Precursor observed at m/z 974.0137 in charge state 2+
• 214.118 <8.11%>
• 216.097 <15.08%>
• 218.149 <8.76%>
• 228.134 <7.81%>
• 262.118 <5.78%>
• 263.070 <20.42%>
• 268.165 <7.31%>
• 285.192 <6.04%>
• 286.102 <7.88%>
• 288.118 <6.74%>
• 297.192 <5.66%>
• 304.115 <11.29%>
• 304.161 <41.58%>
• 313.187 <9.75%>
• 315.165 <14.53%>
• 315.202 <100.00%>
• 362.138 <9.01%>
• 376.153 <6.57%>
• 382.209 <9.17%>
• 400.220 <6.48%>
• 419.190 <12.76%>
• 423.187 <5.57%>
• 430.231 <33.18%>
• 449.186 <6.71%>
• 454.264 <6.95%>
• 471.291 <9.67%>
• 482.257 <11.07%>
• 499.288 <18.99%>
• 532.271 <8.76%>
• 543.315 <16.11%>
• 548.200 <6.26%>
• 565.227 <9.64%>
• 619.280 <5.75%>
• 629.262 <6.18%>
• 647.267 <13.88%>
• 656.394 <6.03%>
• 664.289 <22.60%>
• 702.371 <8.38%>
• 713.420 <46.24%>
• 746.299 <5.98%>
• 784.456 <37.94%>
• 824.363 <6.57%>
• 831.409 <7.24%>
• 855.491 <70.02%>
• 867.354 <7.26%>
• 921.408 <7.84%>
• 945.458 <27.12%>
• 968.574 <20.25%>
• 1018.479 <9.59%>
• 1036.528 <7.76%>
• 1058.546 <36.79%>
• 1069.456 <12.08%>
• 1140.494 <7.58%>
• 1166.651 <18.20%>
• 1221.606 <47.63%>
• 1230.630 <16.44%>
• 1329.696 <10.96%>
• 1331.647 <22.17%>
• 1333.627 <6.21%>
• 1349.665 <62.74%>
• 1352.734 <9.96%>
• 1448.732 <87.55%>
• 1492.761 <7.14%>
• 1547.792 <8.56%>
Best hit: ATTGQYEDLIAAGIIDPAK [90%]
Elemental formula: C86H139N21O30
Calculated mass: 1945.9997 Da
Precursor error: +6.8 ppm
Cleavages seen: 9 of 18
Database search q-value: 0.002
Measured neutral mass: 1946.013 Da
Termini: one end was not made by the enzyme
Labelled peaks: 218.149: y2; 297.192: y3-H2O; 313.187: IAAG internal; 315.202: y3; 430.231: y4; 543.315: y5; 656.394: y6; 713.420: y7; 784.456: y8; 855.491: y9; 968.574: y10

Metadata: The study's record names Synechococcus sp. and Picosynechococcus sp. PCC 7002. Sample details: strain: PCC 7002; material: cells; medium: A+ medium, 37 °C, continuous light; treatment: biotin-phenol 2.5 mM 30 min then H2O2 10 mM 1 min (APEX2 labelling); extract: streptavidin enrichment of biotinylated proteins, on-bead trypsin digest. Proteolysis was carried out with trypsin. Mass spectrometer: Q Exactive HF-X. Charge deconvolution was applied to those fragments whose charge was readable.